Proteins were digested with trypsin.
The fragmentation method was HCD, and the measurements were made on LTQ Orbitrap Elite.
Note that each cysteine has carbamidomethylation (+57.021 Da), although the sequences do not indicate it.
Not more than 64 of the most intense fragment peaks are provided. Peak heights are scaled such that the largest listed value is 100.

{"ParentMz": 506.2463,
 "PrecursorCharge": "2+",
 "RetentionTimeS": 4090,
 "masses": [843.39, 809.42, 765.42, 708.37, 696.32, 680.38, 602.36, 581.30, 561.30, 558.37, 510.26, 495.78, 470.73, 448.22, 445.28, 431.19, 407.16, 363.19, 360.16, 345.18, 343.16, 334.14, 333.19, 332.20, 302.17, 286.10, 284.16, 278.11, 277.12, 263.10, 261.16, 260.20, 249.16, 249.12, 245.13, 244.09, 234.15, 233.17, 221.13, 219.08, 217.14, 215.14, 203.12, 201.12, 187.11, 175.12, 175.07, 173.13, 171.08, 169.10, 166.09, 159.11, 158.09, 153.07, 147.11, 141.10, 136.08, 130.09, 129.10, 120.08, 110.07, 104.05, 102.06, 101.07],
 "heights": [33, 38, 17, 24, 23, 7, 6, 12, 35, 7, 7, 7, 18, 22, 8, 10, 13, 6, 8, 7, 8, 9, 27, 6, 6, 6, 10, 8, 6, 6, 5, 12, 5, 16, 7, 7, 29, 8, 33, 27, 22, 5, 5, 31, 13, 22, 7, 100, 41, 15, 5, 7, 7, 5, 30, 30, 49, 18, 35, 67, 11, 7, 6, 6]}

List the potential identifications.
APFDAFESK [almost certain]

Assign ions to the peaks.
{"102.06": "immonium E", "120.08": "immonium F", "129.10": "y1-H2O", "130.09": "y1-NH3", "141.10": "a2", "147.11": "y1", "169.10": "b2", "234.15": "y2", "334.14": "int FDA", "345.18": "y3-H2O", "360.16": "int PFD", "363.19": "y3", "431.19": "b4", "470.73": "y8²⁺", "510.26": "y4", "581.30": "y5", "696.32": "y6", "843.39": "y7"}
Looks chimeric with: SLTFIDSAR (2+, m/z 505.27): y1 175.12, b2 201.12, b3 302.17, y3 333.19, y4 448.22, y5 561.30, y6 708.37, y7 809.42